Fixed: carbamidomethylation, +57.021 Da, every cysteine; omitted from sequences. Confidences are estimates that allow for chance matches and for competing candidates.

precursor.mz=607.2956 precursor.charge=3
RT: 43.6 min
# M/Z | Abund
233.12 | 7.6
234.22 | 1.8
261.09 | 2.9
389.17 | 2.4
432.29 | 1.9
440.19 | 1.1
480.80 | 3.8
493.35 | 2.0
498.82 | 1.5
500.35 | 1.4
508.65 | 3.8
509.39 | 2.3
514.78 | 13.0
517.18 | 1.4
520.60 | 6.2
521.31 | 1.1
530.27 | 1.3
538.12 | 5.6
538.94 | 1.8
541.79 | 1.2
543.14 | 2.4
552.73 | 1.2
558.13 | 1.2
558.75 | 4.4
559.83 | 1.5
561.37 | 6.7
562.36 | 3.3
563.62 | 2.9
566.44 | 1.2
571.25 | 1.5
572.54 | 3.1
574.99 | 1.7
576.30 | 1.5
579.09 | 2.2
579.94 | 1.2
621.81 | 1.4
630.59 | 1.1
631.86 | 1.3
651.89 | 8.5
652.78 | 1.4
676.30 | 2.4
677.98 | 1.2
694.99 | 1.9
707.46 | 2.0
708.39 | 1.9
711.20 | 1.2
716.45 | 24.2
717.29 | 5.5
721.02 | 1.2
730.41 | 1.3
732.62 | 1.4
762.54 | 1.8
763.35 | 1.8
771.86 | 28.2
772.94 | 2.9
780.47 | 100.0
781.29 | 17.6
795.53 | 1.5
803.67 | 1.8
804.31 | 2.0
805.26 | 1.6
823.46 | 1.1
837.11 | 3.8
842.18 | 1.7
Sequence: FIQENLDRQDEAWR, 0.99
Theoretical neutral mass: 1818.8649 Da; Error: +0.0 ppm; Bonds covered: 8 of 13; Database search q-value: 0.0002; Measured neutral mass: 1818.865 Da; Residues the ladder does not order: N5-D7, E11-R14
What each peak is: 233.12: a2, 261.09: b2, 389.17: b3, 480.80: y7++, 508.65: b8++, 514.78: y12-H2O+++, 561.37: y4, 562.36: y4 M+1, 651.89: y10++, 676.30: y5, 716.45: y11++, 780.47: y12++, 804.31: y6, 837.11: y13++

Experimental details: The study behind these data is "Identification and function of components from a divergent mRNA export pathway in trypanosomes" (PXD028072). Source species: Trypanosoma cruzi Dm28c. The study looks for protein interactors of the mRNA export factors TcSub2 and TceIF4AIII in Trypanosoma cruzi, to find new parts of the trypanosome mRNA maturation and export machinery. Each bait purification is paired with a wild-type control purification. Sample details: strain: Dm28c; genotype: wild type. Protein digestion was performed with trypsin. Instrument used: LTQ Orbitrap XL ETD. Low-resolution MS/MS; allow 0.5 m/z on fragment masses.